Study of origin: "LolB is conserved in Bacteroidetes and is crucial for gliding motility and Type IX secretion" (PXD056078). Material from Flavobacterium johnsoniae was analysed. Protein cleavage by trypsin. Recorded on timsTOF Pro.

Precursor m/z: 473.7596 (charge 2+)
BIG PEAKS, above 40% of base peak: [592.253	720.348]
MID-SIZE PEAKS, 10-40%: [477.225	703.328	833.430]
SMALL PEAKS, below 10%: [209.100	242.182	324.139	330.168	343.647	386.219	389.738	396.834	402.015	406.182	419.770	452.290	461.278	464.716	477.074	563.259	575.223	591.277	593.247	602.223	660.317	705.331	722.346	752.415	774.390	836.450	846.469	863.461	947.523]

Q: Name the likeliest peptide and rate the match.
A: IIKDAC(cam)AR (confidence 99%)

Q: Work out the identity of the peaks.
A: y4 (477.225) | y5 +D (592.253) | y6 +K (720.348) | y7 +I (833.430) | y5-NH3 (575.223) | y6-NH3 (703.328) | b4-H2O (452.290)